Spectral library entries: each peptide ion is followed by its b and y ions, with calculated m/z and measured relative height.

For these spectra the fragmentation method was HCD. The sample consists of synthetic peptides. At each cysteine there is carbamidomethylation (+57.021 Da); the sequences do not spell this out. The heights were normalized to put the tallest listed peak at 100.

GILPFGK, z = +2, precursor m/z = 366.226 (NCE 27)
147.113 2 y1
171.113 33 b2
204.134 18 y2
224.631 8 y4++
281.173 16 y5++
284.197 7 b3
351.203 14 y3
448.255 100 y4
561.340 77 y5

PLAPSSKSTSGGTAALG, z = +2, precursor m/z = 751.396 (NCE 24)
189.123 11 y2
211.144 36 b2
260.160 4 y3
282.181 72 b3
331.198 2 y4
379.234 1 b4
466.266 3 b5
489.267 1 y6
535.777 1 b12++
546.288 1 y7
553.298 3 b6
562.283 1 y13++
586.301 7 b13++
610.810 9 y14++
621.820 34 b14++
633.320 1 y8
646.328 12 y15++
657.338 100 b15++
681.393 3 b7
713.880 47 b16++
768.425 2 b8
821.400 1 y10
869.473 2 b9
949.495 1 y11
956.505 3 b10
1013.526 2 b11
1036.527 1 y12
1070.548 2 b12
1123.559 1 y13
1171.595 4 b13
1220.612 31 y14
1242.632 5 b14
1291.649 10 y15
1313.670 8 b15

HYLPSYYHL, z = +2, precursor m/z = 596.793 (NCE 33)
132.102 1 y1
269.161 81 y2
301.130 100 b2
390.190 1 y6++
414.214 29 b3
432.224 16 y3
531.246 3 b8++
595.287 6 y4
598.298 6 b5
682.320 5 y5
761.362 24 b6
779.372 38 y6
892.456 17 y7
924.425 19 b7
1055.520 7 y8